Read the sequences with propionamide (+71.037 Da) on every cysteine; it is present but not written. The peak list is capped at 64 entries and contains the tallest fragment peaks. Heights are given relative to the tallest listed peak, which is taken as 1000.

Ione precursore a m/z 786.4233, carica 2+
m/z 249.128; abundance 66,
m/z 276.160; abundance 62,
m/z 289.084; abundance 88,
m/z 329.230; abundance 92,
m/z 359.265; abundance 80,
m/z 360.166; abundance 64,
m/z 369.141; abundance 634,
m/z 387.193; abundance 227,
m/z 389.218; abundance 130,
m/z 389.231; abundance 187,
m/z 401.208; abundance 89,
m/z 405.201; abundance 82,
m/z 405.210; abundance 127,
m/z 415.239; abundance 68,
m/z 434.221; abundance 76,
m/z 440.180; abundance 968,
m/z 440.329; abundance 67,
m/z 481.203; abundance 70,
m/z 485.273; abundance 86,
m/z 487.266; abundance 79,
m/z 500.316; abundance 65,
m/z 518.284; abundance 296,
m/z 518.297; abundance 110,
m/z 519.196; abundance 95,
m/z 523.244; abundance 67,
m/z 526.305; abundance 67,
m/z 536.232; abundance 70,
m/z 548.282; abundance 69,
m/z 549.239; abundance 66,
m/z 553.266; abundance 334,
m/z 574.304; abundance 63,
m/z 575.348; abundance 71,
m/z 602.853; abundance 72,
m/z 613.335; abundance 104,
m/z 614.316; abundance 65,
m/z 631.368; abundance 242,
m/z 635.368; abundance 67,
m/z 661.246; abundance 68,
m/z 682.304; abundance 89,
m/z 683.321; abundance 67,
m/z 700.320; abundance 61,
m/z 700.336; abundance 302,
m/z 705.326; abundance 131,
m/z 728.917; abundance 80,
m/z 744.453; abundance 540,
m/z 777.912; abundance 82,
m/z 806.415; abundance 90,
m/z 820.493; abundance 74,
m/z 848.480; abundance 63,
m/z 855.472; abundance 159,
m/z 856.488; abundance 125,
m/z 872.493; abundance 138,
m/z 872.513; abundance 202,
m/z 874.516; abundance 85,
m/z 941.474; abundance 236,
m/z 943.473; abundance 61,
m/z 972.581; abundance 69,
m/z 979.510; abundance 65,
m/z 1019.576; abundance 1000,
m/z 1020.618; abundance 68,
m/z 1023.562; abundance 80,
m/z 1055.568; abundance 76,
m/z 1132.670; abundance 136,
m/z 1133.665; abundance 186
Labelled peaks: 276.160 y2 | 405.201 y3 | 518.284 y4 | 631.368 y5 | 744.453 y6 | 872.513 y7 | 1019.576 y8 | 1132.670 y9 | 369.141 b3 | 440.180 b4 | 553.266 b5 | 700.336 b6 | 941.474 b8 | 387.193 y3-H2O | 855.472 y7-NH3 | 536.232 b5-NH3 | 777.912 parent-NH3^2 | 389.218 LFQ internal | 1133.665 y9 13C
Candidate: (-17.03)-QQEALFQLLIEEK
Assignment confidence: high
Formula: C72H114N16O23
Error: +4.9 ppm
Explained intensity: 61%
Bonds covered: 9 of 12
Source protein: Inositol polyphosphate 1-phosphatase (INPP1, P49441)
Protein positions: 24-36
Species: Homo sapiens
Precursor neutral mass: 1570.832 Da
Order taken from the database: Q1-E3, E12-K13

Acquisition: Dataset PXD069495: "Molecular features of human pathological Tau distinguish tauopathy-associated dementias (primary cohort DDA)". The sample comes from Homo sapiens. For digestion, trypsin was used. Spectrometer: timsTOF Pro.